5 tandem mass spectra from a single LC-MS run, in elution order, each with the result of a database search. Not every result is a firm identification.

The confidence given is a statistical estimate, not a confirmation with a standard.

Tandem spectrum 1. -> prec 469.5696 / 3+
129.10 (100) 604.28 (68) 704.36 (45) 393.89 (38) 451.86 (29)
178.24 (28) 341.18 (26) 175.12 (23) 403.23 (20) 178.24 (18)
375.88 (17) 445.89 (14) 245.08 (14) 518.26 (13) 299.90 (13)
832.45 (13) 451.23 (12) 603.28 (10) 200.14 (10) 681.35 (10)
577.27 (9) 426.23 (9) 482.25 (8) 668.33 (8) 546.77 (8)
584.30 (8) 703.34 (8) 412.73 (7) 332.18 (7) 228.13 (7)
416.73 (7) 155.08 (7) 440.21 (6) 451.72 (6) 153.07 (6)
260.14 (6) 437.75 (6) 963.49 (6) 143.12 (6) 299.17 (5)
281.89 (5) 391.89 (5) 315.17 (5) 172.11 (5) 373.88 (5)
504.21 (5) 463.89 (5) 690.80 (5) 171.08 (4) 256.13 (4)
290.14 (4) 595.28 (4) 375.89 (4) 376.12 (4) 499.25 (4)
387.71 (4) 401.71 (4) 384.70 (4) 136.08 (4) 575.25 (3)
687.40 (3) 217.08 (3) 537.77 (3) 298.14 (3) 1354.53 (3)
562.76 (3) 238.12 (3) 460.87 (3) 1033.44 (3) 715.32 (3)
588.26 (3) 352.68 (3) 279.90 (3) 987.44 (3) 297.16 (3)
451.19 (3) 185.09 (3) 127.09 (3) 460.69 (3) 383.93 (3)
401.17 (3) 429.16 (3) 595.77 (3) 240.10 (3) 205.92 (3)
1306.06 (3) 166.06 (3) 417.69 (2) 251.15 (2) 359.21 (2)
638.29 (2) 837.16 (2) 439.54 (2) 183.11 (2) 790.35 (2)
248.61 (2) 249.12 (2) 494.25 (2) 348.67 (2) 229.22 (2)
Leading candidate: AKDEMKVSDLDR
Conf.: 99%
Alternative assignments: none close
PTMs: none | Molecular formula: C57H99N17O22S | Error: -0.1 ppm | Share of listed intensity explained: 36% | From protein: Laminin subunit gamma-1 (LAMC1, P11047) | Precursor neutral mass: 1405.687 Da | Residues whose order the peaks leave open: none
Matched peaks: 175.12: y1; 183.11: b2-17; 200.14: b2; 290.14: y2; 297.16: b3-18; 298.14: b3-17; 315.17: b3; 352.68: y6^2; 359.21: internal MKV; 376.12: internal DEM; 401.71: b7^2; 403.23: y3; 416.73: y7^2; 445.89: y11^3; 463.89: parent-17^3; 482.25: y8^2; 504.21: internal KDEM; 518.26: y4; 537.77: y9-18^2; 546.77: y9^2; 575.25: b5; 588.26: y5-17; 595.28: y10-18^2; 595.77: y10-17^2; 604.28: y10^2; 668.33: y11^2; 703.34: b6; 704.36: y6; 832.45: y7; 963.49: y8; 987.44: b9-17

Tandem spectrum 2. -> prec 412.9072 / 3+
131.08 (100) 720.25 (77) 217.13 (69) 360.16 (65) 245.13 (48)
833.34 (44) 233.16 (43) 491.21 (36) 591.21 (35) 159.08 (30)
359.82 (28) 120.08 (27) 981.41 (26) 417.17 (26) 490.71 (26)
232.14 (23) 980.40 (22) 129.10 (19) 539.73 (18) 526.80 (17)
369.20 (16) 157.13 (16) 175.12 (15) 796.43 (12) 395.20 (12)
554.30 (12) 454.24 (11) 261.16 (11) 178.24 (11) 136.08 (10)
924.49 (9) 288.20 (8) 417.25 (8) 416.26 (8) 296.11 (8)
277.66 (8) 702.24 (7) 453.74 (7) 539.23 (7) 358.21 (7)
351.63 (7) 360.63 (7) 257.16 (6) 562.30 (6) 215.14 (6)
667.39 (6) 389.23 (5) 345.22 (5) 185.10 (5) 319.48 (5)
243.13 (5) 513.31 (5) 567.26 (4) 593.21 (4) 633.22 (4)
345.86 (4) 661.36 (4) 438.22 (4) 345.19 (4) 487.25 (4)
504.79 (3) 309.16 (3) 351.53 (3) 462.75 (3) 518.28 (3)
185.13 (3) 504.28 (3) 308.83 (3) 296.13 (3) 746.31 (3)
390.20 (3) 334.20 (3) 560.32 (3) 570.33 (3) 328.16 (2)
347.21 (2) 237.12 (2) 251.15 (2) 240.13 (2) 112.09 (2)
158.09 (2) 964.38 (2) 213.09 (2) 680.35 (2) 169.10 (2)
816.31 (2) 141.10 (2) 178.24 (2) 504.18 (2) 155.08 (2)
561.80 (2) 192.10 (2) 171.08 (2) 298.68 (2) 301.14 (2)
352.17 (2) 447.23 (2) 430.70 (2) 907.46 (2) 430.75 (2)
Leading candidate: ALKQEIHELR
Conf.: 90%
Alternative assignments: none close
PTMs: none | Molecular formula: C54H93N17O16 | Error: +0.9 ppm | Share of listed intensity explained: 13% | From protein: Epidermal growth factor-like protein 8 (EGFL8, Q99944) | Precursor neutral mass: 1235.700 Da | Residues whose order the peaks leave open: none
Matched peaks: 112.09: immonium R-17; 157.13: a2; 158.09: y1-17; 175.12: y1; 185.13: b2; 277.66: y4^2; 288.20: y2; 334.20: y5^2; 351.53: y8^3; 389.23: y9^3; 390.20: y6-17^2; 417.25: y3; 453.74: y7-18^2; 454.24: y7-17^2; 462.75: y7^2; 518.28: y8-17^2; 526.80: y8^2; 554.30: y4; 667.39: y5; 796.43: y6; 907.46: y7-17; 924.49: y7

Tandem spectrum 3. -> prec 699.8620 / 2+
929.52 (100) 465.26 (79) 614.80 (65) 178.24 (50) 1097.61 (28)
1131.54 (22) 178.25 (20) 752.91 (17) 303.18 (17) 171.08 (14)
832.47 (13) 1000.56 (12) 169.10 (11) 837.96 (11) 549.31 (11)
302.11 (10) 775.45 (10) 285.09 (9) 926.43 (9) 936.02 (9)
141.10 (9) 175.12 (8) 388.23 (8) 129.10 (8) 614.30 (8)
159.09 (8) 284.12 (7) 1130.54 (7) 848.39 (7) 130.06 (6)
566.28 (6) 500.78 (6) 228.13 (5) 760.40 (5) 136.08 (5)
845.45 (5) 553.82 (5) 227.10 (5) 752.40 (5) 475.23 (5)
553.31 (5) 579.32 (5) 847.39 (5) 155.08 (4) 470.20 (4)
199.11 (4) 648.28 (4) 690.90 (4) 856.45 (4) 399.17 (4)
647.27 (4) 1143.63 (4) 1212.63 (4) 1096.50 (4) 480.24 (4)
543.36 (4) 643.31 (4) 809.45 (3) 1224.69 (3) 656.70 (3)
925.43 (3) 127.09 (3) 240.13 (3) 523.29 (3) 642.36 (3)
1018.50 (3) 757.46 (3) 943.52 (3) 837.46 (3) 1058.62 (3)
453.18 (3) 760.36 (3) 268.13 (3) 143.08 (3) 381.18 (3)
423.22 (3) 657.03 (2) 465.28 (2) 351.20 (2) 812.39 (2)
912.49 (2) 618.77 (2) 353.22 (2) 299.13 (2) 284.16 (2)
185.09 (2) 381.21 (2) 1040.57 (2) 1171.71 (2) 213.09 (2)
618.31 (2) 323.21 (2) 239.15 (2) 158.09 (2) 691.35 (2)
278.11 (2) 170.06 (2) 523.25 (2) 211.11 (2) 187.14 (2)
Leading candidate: WDPAPGPVLQYR
Conf.: 98%
Alternative assignments: none close
PTMs: none | Molecular formula: C66H95N17O17 | Error: +0.2 ppm | Share of listed intensity explained: 41% | From protein: Collagen alpha-1(XII) chain (COL12A1, Q99715) | Precursor neutral mass: 1397.709 Da | Residues whose order the peaks leave open: P7-V8, L9-Y11
Matched peaks: 136.08: immonium Y; 158.09: y1-17; 159.09: immonium W; 175.12: y1; 284.12: internal DPA; 302.11: b2; 351.20: internal PGPV; 381.18: internal DPAP; 388.23: y6^2; 399.17: b3; 465.26: y8^2; 470.20: b4; 500.78: y9^2; 549.31: y10^2; 579.32: y4; 691.35: parent-17^2; 775.45: y6; 832.47: y7; 912.49: y8-17; 929.52: y8; 1000.56: y9; 1097.61: y10; 1212.63: y11

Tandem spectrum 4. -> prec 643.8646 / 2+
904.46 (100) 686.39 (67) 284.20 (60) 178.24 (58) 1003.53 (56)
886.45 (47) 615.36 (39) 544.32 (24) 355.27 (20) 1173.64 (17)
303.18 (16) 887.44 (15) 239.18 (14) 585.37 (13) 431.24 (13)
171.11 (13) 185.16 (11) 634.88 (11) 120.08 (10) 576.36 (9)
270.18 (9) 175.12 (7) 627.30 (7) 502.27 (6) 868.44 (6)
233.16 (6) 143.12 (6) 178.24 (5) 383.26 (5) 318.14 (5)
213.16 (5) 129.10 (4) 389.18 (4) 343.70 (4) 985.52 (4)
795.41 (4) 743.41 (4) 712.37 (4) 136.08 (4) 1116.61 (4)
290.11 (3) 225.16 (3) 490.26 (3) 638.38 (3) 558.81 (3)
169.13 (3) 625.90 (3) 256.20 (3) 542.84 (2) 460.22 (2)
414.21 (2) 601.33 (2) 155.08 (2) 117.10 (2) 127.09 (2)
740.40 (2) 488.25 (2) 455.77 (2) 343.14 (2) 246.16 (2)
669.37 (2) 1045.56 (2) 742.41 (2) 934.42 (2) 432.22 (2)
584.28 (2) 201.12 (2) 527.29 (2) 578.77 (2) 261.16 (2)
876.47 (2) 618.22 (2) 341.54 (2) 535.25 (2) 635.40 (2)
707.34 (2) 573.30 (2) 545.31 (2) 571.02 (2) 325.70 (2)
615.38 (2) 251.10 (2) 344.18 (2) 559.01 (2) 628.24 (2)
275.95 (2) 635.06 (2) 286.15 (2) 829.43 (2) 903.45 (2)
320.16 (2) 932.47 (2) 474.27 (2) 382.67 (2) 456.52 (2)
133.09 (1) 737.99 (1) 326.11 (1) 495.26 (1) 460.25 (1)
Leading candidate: no peptide assigned
Precursor neutral mass: 1285.715 Da

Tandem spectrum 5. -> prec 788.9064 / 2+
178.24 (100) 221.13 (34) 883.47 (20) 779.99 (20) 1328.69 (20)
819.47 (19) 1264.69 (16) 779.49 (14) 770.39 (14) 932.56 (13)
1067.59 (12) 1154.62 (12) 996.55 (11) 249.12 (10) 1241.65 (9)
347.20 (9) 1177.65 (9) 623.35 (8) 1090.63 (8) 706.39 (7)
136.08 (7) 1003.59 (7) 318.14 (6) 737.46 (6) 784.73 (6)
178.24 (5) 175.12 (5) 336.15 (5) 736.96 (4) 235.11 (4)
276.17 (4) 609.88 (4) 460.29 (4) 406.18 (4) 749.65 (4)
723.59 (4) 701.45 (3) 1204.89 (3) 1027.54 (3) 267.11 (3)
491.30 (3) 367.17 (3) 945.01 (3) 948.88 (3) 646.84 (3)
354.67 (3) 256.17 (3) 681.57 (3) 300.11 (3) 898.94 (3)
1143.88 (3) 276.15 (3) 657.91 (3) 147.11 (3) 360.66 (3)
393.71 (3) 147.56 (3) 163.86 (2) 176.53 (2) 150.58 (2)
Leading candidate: TFSSSALLM(ox)YLATR
Conf.: 99%
Alternative assignments: none close
PTMs: oxidation on M9 | Molecular formula: C70H113N17O22S | Error: +1.0 ppm | Share of listed intensity explained: 52% | From protein: Laminin subunit alpha-2 (LAMA2, P24043) | Precursor neutral mass: 1575.798 Da | Residues whose order the peaks leave open: T1-F2
Matched peaks: 136.08: immonium Y; 175.12: y1; 221.13: a2; 249.12: b2; 276.17: y2; 318.14: b3-18; 336.15: b3; 347.20: y3; 460.29: y4; 623.35: y5; 706.39: y6-64; 770.39: y6; 819.47: y7-64; 883.47: y7; 932.56: y8-64; 996.55: y8; 1003.59: y9-64; 1067.59: y9; 1090.63: y10-64; 1154.62: y10; 1177.65: y11-64; 1241.65: y11; 1264.69: y12-64; 1328.69: y12

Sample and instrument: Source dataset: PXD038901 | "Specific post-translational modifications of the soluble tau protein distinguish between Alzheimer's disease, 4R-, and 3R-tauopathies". The sample was prepared from Homo sapiens. Experimental condition: material: post mortem brain cortex. Enzyme: trypsin. Instrument = Orbitrap Fusion Lumos; fragmentation = HCD.